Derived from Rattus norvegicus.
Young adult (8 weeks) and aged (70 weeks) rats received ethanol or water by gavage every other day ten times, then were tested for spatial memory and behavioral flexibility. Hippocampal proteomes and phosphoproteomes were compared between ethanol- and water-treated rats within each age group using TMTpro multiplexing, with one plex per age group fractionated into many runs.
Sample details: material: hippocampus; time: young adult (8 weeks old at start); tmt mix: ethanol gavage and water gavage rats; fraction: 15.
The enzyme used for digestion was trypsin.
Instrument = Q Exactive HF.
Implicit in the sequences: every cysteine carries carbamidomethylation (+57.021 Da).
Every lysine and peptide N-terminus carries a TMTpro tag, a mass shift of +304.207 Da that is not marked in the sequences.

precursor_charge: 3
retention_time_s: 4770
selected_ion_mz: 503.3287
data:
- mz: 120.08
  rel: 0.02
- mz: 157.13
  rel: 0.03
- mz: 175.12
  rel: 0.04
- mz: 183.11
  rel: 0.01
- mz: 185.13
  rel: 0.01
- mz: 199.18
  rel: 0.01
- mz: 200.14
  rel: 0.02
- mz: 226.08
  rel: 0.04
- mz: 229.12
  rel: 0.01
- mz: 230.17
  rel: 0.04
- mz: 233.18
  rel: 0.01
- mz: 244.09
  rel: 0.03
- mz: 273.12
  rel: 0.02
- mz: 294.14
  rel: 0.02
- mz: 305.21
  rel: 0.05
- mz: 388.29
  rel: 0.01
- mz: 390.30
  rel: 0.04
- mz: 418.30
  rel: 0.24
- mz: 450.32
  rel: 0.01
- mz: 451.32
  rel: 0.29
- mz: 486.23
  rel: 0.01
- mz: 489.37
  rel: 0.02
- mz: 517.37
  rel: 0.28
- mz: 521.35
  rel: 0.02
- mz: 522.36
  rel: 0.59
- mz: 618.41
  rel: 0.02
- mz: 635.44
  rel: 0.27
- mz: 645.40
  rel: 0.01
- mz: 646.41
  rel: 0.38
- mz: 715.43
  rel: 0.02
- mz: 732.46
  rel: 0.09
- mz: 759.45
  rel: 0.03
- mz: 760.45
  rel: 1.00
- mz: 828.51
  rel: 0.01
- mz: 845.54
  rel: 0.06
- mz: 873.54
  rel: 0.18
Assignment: LVENILAK (0.99)
PTMs: only the fixed ones
Calculated mass: 1506.9631 Da
Error: +0.8 ppm
Neutral mass: 1506.964 Da
Order taken from the database: none
Assignments:
ion	m/z
LA-CO internal	157.13
LA internal	185.13
EN-H2O internal	226.08
VE internal	229.12
EN internal	244.09
intact tag	305.21
a1	390.30
b1	418.30
y1	451.32
a2	489.37
b2	517.37
y2	522.36
a3	618.41
y3	635.44
b3	646.41
a4	732.46
b4	760.45
y5-NH3	845.54
b5	873.54